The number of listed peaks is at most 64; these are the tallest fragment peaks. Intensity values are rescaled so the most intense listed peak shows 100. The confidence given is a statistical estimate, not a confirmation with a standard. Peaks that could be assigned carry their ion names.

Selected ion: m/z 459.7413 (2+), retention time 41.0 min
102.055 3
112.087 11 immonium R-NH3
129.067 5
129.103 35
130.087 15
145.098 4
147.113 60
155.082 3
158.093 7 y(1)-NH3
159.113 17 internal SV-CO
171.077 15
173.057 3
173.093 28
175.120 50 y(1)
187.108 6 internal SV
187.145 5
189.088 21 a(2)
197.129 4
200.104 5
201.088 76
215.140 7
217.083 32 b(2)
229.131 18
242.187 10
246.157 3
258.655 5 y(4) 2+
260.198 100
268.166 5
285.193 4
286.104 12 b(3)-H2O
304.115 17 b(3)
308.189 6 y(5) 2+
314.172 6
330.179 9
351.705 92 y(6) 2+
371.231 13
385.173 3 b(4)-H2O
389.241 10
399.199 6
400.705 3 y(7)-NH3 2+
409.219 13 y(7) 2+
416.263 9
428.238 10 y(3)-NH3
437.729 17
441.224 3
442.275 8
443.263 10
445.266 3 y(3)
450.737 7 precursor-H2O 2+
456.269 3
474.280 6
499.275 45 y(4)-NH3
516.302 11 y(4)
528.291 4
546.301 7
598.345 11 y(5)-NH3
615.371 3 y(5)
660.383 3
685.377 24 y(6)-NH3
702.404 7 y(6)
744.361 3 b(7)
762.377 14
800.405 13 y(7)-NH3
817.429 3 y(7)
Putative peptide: TDSVANRR - almost certain
Modified residues: none
Molecular formula: C35H63N15O14
Mass error: +0.2 ppm
Explained intensity: 45%
Bond coverage: 6 of 7
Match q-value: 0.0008
Neutral mass: 917.468 Da
Order not shown by the fragments: N6-R7

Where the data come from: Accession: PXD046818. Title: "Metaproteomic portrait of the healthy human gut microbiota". Experimental condition: organism: human gut metagenome; material: feces; clinical group: healthy. Enzyme: trypsin. Acquired on orbitrap with HCD.